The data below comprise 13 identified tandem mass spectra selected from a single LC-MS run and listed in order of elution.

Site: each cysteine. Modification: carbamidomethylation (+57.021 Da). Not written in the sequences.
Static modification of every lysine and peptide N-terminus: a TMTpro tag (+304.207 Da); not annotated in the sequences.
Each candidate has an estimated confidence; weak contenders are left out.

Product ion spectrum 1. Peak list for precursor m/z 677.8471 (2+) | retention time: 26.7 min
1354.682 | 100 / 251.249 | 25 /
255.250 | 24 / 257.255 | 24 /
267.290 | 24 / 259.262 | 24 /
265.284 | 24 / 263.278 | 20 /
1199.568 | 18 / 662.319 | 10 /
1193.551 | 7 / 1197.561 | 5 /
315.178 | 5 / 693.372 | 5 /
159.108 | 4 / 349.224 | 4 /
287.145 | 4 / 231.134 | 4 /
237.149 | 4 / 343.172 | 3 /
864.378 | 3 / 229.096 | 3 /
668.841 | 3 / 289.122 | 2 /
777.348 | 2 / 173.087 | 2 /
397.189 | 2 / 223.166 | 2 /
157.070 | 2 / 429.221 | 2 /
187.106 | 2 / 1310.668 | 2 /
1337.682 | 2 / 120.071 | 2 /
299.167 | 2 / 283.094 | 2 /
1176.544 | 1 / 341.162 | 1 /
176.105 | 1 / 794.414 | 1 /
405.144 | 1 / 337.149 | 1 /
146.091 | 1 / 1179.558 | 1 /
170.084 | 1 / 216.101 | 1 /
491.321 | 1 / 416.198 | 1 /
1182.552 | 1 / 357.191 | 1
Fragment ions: 1354.682 [parent]; 662.319 [y6]; 693.372 [b4]; 864.378 [y8]; 668.841 [parent-H2O++]; 777.348 [y7]; 794.414 [b5]
Match: SVSDTQSNGR
ID confidence: 0.90
Monoisotopic mass: 1353.6809 Da | Precursor mass error: -0.9 ppm | Measured neutral mass: 1353.680 Da

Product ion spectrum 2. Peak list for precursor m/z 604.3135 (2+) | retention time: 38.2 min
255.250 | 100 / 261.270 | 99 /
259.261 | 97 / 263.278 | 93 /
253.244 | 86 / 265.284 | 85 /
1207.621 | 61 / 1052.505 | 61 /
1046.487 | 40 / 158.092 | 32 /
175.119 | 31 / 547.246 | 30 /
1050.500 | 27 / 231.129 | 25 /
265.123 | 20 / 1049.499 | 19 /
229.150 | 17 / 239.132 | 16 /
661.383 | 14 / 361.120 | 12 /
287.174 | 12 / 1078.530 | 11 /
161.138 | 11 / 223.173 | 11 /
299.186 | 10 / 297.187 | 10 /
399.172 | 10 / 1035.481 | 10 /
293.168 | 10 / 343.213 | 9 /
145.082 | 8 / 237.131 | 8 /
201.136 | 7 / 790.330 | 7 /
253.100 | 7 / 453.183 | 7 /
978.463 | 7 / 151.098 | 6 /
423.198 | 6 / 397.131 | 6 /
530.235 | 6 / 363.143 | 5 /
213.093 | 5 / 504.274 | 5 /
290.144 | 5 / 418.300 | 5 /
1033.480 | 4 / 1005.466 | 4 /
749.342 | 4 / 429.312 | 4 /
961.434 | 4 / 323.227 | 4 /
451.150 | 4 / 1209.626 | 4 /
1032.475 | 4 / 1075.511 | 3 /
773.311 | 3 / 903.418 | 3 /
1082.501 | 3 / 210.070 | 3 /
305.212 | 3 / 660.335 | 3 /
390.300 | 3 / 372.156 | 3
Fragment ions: 1207.621 [parent]; 158.092 [y1-NH3]; 175.119 [y1]; 547.246 [y4]; 265.123 [y4-H2O++]; 661.383 [b3]; 790.330 [y6]; 290.144 [y2]; 418.300 [b1]; 773.311 [y6-NH3]; 305.212 [whole tag]; 390.300 [a1]
Match: IQDQEDR
ID confidence: 0.90
Monoisotopic mass: 1206.6165 Da | Precursor mass error: -3.4 ppm | Measured neutral mass: 1206.612 Da

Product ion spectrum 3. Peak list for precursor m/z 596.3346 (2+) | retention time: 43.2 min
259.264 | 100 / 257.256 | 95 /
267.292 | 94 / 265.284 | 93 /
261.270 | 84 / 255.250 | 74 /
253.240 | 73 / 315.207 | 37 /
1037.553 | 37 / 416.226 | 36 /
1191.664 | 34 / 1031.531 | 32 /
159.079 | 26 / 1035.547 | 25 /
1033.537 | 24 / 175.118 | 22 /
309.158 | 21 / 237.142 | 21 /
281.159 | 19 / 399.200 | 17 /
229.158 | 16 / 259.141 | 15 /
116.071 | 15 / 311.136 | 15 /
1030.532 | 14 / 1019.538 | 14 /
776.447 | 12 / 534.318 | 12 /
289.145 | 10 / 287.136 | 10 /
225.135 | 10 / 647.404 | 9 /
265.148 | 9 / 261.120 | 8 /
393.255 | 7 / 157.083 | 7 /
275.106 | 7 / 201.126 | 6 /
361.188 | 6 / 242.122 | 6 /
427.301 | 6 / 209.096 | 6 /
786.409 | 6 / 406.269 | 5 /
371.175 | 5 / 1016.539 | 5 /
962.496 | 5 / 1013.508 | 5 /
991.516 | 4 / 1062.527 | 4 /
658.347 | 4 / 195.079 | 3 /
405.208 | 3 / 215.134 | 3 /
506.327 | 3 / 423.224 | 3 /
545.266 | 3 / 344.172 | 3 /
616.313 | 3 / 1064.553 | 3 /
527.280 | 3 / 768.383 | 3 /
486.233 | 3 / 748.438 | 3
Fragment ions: 416.226 [y4]; 1191.664 [parent]; 175.118 [y1]; 399.200 [y4-NH3]; 776.447 [b4]; 534.318 [b2]; 647.404 [b3]; 786.409 [y7]; 406.269 [b1]; 658.347 [y6]; 506.327 [a2]; 545.266 [y5]
Match: TQIEPGSR
ID confidence: 0.90
Monoisotopic mass: 1190.6580 Da | Precursor mass error: -2.8 ppm | Measured neutral mass: 1190.655 Da

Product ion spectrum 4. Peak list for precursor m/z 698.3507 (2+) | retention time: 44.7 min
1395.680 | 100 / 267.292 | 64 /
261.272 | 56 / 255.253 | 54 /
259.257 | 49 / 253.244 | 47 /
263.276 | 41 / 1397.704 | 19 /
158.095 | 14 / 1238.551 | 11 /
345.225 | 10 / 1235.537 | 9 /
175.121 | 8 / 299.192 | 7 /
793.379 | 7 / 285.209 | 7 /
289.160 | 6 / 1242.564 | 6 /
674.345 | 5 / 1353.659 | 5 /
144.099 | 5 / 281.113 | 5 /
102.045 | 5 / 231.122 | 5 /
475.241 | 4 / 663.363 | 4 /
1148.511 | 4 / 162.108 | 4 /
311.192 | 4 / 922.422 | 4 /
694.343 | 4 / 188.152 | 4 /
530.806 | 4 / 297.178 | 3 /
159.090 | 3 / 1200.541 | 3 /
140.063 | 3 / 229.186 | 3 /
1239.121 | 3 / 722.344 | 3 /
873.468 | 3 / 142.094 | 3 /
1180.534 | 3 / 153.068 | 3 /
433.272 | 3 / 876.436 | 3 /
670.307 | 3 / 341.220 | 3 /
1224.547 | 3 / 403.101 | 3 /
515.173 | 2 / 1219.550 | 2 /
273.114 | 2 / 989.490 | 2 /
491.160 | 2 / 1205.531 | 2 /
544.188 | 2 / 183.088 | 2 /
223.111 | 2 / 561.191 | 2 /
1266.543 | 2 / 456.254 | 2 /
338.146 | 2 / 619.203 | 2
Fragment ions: 1395.680 [parent]; 345.225 [y3]; 175.121 [y1]; 793.379 [b4]; 674.345 [y6]; 922.422 [b5]; 694.343 [a3]; 722.344 [b3]; 433.272 [b1]; 456.254 [y4-H2O]
Match: QCEAEEAVR
ID confidence: 0.90
Monoisotopic mass: 1394.6785 Da | Precursor mass error: +6.0 ppm | Measured neutral mass: 1394.687 Da

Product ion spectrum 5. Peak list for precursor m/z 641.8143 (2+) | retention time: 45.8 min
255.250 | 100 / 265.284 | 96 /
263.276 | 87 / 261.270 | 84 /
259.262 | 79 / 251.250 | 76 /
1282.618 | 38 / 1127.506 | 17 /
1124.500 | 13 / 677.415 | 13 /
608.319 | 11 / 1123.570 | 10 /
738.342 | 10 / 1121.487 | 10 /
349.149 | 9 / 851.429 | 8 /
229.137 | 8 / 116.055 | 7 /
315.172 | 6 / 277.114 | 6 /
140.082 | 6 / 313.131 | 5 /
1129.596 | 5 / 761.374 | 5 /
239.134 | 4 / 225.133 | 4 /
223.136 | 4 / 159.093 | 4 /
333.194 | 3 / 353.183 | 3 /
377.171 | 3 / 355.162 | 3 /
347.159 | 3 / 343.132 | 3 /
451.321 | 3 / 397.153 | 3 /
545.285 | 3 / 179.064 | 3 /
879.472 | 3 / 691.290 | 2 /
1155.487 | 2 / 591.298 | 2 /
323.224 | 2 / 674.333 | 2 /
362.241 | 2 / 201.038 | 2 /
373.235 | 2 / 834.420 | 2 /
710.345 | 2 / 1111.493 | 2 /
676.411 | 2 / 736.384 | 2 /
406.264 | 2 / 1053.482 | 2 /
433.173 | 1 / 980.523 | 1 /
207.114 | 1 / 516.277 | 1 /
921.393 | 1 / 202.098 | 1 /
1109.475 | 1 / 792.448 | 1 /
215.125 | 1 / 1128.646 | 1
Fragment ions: 1282.618 [parent]; 738.342 [b4]; 851.429 [b5]; 761.374 [y6]; 545.285 [y4]; 591.298 [b3-H2O]; 674.333 [y5]; 362.241 [b1]; 710.345 [a4]; 921.393 [y7]
Match: GCSEICPR
ID confidence: 0.90
Monoisotopic mass: 1281.6130 Da | Precursor mass error: +0.8 ppm | Measured neutral mass: 1281.614 Da

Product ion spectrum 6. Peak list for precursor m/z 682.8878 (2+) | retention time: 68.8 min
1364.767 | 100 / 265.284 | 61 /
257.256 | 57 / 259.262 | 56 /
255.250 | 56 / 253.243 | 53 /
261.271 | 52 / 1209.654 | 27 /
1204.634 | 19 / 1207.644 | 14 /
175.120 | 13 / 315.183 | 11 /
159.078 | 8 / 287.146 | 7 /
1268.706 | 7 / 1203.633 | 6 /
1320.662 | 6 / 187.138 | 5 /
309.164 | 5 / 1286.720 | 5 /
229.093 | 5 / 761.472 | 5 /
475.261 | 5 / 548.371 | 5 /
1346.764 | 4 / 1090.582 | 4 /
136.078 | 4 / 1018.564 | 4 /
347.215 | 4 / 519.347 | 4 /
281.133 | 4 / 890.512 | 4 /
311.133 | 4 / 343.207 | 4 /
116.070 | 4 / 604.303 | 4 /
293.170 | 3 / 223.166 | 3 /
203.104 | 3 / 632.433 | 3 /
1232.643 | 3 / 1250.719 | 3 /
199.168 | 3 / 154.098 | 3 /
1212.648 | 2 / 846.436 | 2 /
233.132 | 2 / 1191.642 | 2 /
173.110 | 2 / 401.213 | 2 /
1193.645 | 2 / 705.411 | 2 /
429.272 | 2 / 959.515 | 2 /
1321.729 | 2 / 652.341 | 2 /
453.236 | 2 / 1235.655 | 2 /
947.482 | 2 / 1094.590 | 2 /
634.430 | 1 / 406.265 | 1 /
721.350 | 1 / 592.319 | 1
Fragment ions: 1364.767 [parent]; 175.120 [y1]; 761.472 [b4]; 475.261 [y4]; 1018.564 [b6]; 519.347 [b2]; 890.512 [b5]; 604.303 [y5]; 632.433 [b3]; 846.436 [y7]; 959.515 [y8]; 406.265 [b1]
Match: TIIEEQATR
ID confidence: 0.90
Monoisotopic mass: 1363.7632 Da | Precursor mass error: -1.6 ppm | Measured neutral mass: 1363.761 Da

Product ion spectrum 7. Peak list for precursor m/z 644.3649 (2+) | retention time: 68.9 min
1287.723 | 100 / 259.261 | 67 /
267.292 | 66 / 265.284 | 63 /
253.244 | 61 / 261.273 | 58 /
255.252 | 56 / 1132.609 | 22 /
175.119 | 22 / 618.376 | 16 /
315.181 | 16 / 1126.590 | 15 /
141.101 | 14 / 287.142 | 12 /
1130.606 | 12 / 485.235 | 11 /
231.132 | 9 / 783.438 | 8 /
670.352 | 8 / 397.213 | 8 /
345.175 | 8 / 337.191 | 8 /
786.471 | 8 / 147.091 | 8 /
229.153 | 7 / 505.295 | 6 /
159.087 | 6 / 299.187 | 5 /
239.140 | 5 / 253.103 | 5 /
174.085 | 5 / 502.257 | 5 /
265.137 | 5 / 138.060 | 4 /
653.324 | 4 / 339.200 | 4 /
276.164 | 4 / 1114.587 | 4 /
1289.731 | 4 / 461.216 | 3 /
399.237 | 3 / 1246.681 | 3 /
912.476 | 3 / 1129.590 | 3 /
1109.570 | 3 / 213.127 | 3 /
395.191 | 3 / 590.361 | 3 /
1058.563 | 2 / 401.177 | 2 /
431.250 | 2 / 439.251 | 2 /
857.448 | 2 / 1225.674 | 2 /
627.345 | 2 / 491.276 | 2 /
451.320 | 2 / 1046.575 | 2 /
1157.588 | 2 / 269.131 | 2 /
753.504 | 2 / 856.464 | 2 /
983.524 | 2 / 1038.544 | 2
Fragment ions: 1287.723 [parent]; 175.119 [y1]; 618.376 [b3]; 485.235 [y4-NH3]; 783.438 [y7]; 670.352 [y6]; 786.471 [b5]; 505.295 [b2]; 502.257 [y4]; 653.324 [y6-NH3]; 276.164 [y2]; 912.476 [y8]
Match: AELPAPETR
ID confidence: 0.90
Monoisotopic mass: 1286.7155 Da | Precursor mass error: -0.2 ppm | Measured neutral mass: 1286.715 Da

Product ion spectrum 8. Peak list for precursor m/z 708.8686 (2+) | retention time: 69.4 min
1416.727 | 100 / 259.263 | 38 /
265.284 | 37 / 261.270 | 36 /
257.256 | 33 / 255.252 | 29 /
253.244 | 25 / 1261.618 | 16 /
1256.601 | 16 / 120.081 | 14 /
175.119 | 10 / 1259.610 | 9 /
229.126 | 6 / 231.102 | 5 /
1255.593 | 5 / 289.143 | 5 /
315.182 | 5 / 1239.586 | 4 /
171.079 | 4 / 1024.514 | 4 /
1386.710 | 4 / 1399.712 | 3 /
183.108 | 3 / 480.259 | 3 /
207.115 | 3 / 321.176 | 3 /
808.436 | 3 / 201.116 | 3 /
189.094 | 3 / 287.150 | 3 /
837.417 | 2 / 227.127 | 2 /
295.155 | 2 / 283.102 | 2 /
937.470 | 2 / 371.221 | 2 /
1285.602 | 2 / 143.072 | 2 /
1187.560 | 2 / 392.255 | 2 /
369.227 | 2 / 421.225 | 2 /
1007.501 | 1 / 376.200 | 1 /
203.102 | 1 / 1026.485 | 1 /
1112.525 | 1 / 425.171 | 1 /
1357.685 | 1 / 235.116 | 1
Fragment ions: 1416.727 [parent]; 120.081 [F immonium]; 175.119 [y1]; 229.126 [y2-NH3]; 1024.514 [b7]; 480.259 [y4]; 808.436 [b5]; 837.417 [y7]; 937.470 [b6]; 376.200 [y3-NH3]
Match: SSTEVESFAR
ID confidence: 0.90
Monoisotopic mass: 1415.7217 Da | Precursor mass error: +0.7 ppm | Measured neutral mass: 1415.723 Da

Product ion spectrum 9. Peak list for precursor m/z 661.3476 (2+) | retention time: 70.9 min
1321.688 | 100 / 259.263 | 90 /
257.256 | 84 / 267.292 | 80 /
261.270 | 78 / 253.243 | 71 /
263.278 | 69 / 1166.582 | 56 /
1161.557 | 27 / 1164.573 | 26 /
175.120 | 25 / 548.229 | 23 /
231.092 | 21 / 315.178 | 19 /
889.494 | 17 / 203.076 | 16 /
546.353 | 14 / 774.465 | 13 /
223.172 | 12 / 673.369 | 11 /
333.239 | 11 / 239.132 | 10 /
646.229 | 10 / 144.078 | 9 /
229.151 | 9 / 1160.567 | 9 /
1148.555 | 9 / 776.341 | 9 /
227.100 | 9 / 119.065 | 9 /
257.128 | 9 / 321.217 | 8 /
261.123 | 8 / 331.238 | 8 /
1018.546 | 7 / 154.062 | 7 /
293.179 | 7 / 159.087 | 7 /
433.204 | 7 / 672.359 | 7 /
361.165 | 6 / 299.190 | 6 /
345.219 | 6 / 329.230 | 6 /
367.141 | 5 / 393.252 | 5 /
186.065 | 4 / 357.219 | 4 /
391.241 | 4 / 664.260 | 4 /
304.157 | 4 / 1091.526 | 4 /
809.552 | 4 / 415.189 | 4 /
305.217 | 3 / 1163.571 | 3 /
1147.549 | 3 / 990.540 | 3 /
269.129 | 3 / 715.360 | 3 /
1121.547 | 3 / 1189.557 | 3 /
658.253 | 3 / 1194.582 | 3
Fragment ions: 1321.688 [parent]; 175.120 [y1]; 548.229 [y4]; 889.494 [b5]; 546.353 [b2]; 774.465 [b4]; 646.229 [y5-NH3]; 776.341 [y6]; 1018.546 [b6]; 433.204 [y3]; 304.157 [y2]; 415.189 [y3-H2O]; 990.540 [a6]
Match: QLLDDEER
ID confidence: 0.90
Monoisotopic mass: 1320.6846 Da | Precursor mass error: -3.0 ppm | Measured neutral mass: 1320.681 Da

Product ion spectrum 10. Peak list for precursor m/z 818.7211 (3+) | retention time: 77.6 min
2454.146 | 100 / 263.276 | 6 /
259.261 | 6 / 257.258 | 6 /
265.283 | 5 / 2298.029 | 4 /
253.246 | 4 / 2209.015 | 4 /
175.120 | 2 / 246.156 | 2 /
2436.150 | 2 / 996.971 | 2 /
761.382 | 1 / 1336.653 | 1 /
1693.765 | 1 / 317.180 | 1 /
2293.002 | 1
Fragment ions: 2454.146 [parent]; 2209.015 [b17]; 175.120 [y1]; 246.156 [y2]; 996.971 [b15++]; 761.382 [y7]; 1336.653 [b9]; 1693.765 [b12]
Match: GDRCEDLSVNQDLADTDAR
ID confidence: 0.90
Monoisotopic mass: 2453.1413 Da | Precursor mass error: +0.1 ppm | Measured neutral mass: 2453.141 Da

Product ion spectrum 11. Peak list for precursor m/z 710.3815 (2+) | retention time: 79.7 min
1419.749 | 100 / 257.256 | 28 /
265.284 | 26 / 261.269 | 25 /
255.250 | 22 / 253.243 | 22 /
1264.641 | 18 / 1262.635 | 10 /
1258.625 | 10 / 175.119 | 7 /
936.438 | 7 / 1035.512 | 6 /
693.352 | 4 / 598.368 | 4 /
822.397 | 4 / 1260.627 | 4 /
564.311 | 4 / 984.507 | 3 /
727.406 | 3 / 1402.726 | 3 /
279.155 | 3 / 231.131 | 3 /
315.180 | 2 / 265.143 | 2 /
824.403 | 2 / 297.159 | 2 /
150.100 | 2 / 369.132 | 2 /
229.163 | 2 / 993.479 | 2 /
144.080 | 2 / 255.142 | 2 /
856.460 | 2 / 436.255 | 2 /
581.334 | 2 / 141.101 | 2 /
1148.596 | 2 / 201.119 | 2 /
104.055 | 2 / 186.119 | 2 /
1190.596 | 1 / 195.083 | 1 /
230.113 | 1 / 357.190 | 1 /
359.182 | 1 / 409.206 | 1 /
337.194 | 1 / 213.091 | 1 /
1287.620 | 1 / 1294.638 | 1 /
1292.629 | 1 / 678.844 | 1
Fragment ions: 1419.749 [parent]; 175.119 [y1]; 936.438 [b5]; 1035.512 [b6]; 693.352 [b3]; 598.368 [y5]; 822.397 [b4]; 564.311 [b2]; 984.507 [y8]; 727.406 [y6]; 255.142 [y2-NH3]; 856.460 [y7]; 436.255 [b1]; 581.334 [y5-NH3]; 1148.596 [b7]; 104.055 [M immonium]
Match: MQEENVIPR
ID confidence: 0.90
Monoisotopic mass: 1418.7512 Da | Precursor mass error: -2.0 ppm | Measured neutral mass: 1418.748 Da

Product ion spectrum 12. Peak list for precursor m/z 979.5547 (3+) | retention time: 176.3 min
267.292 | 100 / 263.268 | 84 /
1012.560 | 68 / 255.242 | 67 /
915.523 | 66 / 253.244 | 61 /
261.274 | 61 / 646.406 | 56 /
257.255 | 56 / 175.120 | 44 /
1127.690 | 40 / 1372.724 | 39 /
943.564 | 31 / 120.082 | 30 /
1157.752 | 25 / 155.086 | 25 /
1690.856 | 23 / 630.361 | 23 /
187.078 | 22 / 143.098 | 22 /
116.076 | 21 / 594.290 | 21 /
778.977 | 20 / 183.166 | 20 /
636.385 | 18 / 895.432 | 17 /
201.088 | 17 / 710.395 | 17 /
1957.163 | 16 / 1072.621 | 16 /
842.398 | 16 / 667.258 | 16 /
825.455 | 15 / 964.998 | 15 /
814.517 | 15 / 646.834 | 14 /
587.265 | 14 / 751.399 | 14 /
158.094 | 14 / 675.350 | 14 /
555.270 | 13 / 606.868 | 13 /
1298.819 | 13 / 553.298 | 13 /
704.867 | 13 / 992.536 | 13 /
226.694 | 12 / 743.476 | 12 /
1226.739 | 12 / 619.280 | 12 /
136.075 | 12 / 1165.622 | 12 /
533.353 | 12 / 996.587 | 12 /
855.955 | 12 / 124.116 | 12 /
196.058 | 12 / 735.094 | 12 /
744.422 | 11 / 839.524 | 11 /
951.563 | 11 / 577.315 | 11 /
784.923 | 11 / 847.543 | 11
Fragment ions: 1012.560 [b7]; 915.523 [b6]; 646.406 [b3]; 175.120 [y1]; 1127.690 [y10]; 1372.724 [b10]; 943.564 [y8]; 814.517 [y7]; 158.094 [y1-NH3]; 743.476 [b4]; 1226.739 [y11]; 996.587 [y9-H2O]
Match: DLLPGDPICSPVAAVLAEATIQLIR
ID confidence: 0.90
Monoisotopic mass: 2935.6377 Da | Precursor mass error: +1.5 ppm | Measured neutral mass: 2935.642 Da

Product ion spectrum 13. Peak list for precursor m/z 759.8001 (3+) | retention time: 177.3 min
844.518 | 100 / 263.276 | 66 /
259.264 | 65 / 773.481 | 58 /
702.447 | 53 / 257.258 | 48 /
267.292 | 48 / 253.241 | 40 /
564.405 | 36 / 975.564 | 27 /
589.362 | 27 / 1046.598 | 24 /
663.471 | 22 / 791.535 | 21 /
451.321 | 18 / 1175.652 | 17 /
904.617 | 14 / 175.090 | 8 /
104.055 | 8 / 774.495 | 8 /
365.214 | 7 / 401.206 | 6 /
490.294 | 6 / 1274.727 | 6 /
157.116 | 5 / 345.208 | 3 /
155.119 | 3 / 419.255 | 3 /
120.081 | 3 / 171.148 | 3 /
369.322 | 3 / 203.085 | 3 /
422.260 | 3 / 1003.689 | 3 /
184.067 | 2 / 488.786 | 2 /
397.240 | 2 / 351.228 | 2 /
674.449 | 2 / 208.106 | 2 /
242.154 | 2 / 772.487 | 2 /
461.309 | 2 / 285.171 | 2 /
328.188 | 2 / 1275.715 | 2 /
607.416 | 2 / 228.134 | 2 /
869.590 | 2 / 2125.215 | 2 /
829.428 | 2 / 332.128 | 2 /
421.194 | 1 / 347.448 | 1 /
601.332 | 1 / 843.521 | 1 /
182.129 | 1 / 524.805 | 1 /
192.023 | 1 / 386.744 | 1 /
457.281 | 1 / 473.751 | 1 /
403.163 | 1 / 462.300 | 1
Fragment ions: 844.518 [b6]; 773.481 [b5]; 702.447 [b4]; 564.405 [y2]; 975.564 [b7]; 589.362 [b3]; 1046.598 [b8]; 663.471 [y3]; 791.535 [y4]; 451.321 [y1]; 1175.652 [b9]; 904.617 [y5]; 175.090 [int. AM-CO]; 104.055 [M immonium]; 774.495 [y4-NH3]; 490.294 [b2]; 1274.727 [b10]; 419.255 [b1]; 203.085 [int. AM]; 1003.689 [y6]; 674.449 [a4]; 328.188 [int. EVV]; 228.134 [int. QV]; 332.128 [int. MAE]; 403.163 [int. AMAE]; 462.300 [a2]
Match: NAVLAAMAEVVLQVLK
ID confidence: 0.99
Monoisotopic mass: 2276.3787 Da | Precursor mass error: -0.1 ppm | Measured neutral mass: 2276.378 Da

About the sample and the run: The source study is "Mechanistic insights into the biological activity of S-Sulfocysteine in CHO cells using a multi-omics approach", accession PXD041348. Sample organism: Cricetulus griseus. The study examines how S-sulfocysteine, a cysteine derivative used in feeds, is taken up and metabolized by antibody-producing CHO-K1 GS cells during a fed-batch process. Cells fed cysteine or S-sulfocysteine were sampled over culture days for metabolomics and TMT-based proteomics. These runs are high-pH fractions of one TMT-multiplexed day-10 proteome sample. Sample conditions: run type: fraction series; strain: CHO-K1 GS; material: cells; extract: tryptic peptides, high pH reversed-phase fraction; fraction: fraction 1. For digestion, trypsin was used. Instrument | timsTOF Pro.